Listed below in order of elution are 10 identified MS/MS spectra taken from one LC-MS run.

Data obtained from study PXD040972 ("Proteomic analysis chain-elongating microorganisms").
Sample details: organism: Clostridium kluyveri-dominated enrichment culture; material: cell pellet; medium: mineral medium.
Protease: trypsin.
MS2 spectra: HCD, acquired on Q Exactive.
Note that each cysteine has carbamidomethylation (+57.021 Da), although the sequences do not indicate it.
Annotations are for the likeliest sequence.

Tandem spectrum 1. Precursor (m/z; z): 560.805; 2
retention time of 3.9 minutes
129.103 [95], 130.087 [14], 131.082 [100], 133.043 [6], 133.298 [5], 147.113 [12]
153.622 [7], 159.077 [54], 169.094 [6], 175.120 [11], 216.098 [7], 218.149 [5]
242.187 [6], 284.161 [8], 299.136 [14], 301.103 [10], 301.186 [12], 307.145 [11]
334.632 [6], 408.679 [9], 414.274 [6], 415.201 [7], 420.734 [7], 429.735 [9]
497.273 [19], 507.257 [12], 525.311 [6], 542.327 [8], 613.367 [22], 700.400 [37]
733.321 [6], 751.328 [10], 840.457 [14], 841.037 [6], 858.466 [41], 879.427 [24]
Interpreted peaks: 129.10 [y1-18]; 130.09 [y1-17]; 133.04 [Imm-C(cam)]; 147.11 [y1]; 242.19 [b2]; 307.15 [y2]; 507.26 [y4]; 733.32 [y6-18]; 751.33 [y6]; 879.43 [y7]
Peptide: LKKEDSLCK
Probability correct: 90%
Calculated monoisotopic mass: 1119.5958 Da
Matched intensity: 31%

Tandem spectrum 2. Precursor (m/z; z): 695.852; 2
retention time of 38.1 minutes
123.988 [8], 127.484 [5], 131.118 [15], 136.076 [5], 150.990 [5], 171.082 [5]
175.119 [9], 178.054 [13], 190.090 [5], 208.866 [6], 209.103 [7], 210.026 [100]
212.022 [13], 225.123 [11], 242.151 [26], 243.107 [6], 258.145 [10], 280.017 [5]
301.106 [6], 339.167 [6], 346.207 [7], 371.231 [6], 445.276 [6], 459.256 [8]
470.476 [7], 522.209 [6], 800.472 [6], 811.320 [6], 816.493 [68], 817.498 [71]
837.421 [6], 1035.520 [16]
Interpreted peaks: 136.08 [Imm-Y]; 225.12 [b2-17]; 242.15 [b2]; 258.15 [y2-17]; 339.17 [b3-17]; 346.21 [y3]; 445.28 [y4]; 837.42 [y7]; 1035.52 [y9]
Peptide: LQNPTNDYVAQK
Probability correct: 90%
Calculated monoisotopic mass: 1389.6888 Da
Matched intensity: 19%

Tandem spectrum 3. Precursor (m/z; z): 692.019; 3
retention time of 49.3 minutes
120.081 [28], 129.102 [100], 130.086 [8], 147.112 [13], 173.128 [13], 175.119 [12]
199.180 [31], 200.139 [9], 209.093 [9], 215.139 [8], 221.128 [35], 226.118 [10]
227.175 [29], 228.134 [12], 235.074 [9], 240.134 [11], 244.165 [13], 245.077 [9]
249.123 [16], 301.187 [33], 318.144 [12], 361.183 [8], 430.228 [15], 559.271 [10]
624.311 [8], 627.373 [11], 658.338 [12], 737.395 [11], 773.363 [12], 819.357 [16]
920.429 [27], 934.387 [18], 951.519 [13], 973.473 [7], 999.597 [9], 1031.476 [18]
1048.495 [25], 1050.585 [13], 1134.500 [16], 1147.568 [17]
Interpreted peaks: 120.08 [Imm-F]; 129.10 [y1-18]; 130.09 [y1-17]; 147.11 [y1]; 226.12 [b2-17]; 244.17 [y2]; 301.19 [y3]; 430.23 [y4]; 559.27 [y5]; 658.34 [y6]; 773.36 [y7]; 920.43 [y8]; 973.47 [y17^2]; 1031.48 [y9-17]; 1048.50 [y9]; 1147.57 [y10]
Peptide: KNLEEGQKVQFDVEEGPK
Probability correct: 99%
Calculated monoisotopic mass: 2073.0378 Da
Matched intensity: 51%

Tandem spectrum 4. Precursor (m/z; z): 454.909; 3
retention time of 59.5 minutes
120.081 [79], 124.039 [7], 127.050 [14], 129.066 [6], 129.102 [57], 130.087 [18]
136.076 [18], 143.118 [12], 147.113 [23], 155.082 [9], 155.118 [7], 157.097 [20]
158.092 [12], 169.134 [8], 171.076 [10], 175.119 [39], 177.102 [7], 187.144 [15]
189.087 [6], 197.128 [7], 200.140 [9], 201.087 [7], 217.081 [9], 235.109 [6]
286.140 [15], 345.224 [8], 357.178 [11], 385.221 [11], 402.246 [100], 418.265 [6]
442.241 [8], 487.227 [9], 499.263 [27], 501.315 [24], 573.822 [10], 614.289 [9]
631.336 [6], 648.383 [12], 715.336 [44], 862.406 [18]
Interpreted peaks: 120.08 [Imm-F]; 129.10 [int VG-28]; 157.10 [int VG]; 158.09 [y1-17]; 175.12 [y1]; 189.09 [a2]; 217.08 [b2]; 235.11 [b4-18^2]; 345.22 [y3]; 385.22 [y4-17]; 402.25 [y4]; 487.23 [b4]; 499.26 [int DNRI]; 501.32 [y5]; 573.82 [y10^2]; 631.34 [y11^2]; 648.38 [y6]; 715.34 [b6]; 862.41 [b7]
Peptide: TDNRIDFVGGIR
Probability correct: 99%
Calculated monoisotopic mass: 1361.7052 Da
Matched intensity: 69%

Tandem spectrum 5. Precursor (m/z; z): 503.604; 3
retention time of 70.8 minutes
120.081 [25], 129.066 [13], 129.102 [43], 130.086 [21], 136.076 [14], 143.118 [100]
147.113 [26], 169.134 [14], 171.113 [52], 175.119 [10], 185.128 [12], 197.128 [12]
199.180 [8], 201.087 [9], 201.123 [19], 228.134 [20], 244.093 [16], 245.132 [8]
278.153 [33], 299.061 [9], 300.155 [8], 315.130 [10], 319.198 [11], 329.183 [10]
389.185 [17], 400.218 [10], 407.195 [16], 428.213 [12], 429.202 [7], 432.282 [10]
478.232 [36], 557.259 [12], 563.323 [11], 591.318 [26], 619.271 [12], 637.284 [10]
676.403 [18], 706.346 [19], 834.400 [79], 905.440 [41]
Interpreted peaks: 129.10 [y1-18]; 130.09 [y1-17]; 136.08 [Imm-Y]; 147.11 [y1]; 201.12 [y2-17]; 319.20 [y3]; 389.19 [b3-18]; 407.20 [b3]; 432.28 [y4]; 563.32 [y5]; 619.27 [b5-18]; 637.28 [b5]; 676.40 [y6]
Peptide: KDYETPVIMLTAK
Probability correct: 99%
Calculated monoisotopic mass: 1507.7956 Da
Matched intensity: 27%

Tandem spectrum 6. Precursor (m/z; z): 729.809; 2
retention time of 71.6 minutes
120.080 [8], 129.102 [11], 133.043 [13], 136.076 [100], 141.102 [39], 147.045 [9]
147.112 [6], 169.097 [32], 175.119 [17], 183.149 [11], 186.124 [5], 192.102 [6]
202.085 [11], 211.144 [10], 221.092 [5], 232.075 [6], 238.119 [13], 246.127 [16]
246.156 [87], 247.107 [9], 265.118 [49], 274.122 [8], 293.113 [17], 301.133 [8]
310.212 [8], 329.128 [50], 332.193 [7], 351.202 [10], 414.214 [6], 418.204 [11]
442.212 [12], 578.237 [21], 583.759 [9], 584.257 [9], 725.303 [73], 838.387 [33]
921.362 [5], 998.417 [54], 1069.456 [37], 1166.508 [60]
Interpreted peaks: 120.08 [Imm-F]; 133.04 [Imm-C(cam)]; 136.08 [Imm-Y]; 141.10 [int PA-28]; 169.10 [int PA]; 175.12 [y1]; 232.08 [int AC]; 246.13 [int CI-28]; 246.16 [y2]; 265.12 [a2]; 274.12 [int CI]; 293.11 [b2]; 329.13 [int PAC]; 418.20 [y4]; 442.21 [int PACI]; 578.24 [y5]; 583.76 [y10^2]; 584.26 [y10^2+i]; 725.30 [y6]; 838.39 [y7]; 998.42 [y8]; 1069.46 [y9]; 1166.51 [y10]
Peptide: YEPACIFCGDAR
Probability correct: 99%
Calculated monoisotopic mass: 1457.6068 Da
Matched intensity: 84%

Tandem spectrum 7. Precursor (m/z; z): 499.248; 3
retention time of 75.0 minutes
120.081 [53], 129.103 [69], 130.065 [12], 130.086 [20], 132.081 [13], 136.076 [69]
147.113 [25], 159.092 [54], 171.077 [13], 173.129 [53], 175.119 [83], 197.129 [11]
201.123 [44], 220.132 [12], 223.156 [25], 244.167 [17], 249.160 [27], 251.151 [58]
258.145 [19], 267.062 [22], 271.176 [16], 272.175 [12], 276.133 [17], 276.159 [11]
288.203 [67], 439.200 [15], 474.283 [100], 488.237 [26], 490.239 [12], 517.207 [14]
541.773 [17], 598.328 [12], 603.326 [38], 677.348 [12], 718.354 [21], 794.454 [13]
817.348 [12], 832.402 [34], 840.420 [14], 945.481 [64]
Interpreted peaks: 159.09 [Imm-W]; 175.12 [y1]; 223.16 [int LH-28]; 251.15 [int LH]; 271.18 [y2-17]; 276.13 [b5^2]; 288.20 [y2]; 474.28 [y3]; 541.77 [y8^2]; 603.33 [y4]; 718.35 [y5]; 832.40 [y6]; 945.48 [y7]
Peptide: NGELHLNDEWIR
Probability correct: 99%
Calculated monoisotopic mass: 1494.7215 Da
Matched intensity: 48%

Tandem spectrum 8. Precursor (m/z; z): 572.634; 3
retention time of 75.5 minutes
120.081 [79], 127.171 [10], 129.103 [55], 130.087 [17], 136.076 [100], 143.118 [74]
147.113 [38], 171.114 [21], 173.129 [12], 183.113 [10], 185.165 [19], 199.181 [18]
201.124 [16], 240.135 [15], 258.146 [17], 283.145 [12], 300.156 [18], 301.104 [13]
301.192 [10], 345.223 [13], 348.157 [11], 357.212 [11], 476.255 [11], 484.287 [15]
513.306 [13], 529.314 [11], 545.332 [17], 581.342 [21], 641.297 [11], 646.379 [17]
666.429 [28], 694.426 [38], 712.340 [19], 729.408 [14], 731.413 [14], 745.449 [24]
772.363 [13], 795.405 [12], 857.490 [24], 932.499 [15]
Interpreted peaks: 120.08 [Imm-F]; 129.10 [y1-18]; 130.09 [y1-17]; 136.08 [Imm-Y]; 147.11 [y1]; 185.17 [a2]; 348.16 [y6-17^2]; 476.26 [y4-64]; 484.29 [b4]; 581.34 [b5]; 641.30 [y5]; 666.43 [a6]; 694.43 [b6]; 712.34 [y6]; 795.41 [y7-64]; 857.49 [b7]
Peptide: IVRDPIYFATM[Oxidation]M[Oxidation]VK
Probability correct: 99%
Calculated monoisotopic mass: 1714.8786 Da
Matched intensity: 55%

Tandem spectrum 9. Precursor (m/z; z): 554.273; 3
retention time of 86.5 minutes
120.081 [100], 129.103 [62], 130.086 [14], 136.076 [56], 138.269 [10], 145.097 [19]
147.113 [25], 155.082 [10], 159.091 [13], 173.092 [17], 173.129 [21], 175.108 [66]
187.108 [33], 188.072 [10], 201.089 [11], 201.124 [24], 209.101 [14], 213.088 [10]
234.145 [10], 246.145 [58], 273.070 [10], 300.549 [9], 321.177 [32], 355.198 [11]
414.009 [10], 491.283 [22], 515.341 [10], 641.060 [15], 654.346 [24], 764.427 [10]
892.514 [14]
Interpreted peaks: 120.08 [Imm-F]; 129.10 [y1-18]; 130.09 [y1-17]; 136.08 [Imm-Y]; 145.10 [a2]; 147.11 [y1]; 155.08 [b2-18]; 173.09 [b2]; 173.13 [int IS-28]; 201.12 [int IS]; 234.15 [y2]; 246.15 [y5^2]; 321.18 [y3]; 491.28 [y5]; 654.35 [y6]
Peptide: ATEDLTQTFYGISSK
Probability correct: 90%
Calculated monoisotopic mass: 1659.7992 Da
Matched intensity: 66%

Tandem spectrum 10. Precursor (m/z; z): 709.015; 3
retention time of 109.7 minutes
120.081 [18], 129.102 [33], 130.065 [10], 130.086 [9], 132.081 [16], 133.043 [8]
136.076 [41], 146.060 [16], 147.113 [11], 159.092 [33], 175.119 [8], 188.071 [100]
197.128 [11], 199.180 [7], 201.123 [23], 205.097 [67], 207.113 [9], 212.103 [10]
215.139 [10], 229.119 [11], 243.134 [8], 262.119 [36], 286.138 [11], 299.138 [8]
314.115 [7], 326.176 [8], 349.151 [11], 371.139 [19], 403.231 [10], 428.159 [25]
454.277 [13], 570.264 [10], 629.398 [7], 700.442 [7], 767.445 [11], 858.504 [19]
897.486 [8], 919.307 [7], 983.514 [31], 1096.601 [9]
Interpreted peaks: 129.10 [y1-18]; 130.09 [y1-17]; 133.04 [Imm-C(cam)]; 147.11 [y1]; 212.10 [b2]; 454.28 [y4]; 767.45 [y7]; 983.51 [y9]; 1096.60 [y10]
Peptide: NPNTGGSLGCAISEAIEHAVK
Probability correct: 90%
Calculated monoisotopic mass: 2124.0270 Da
Matched intensity: 19%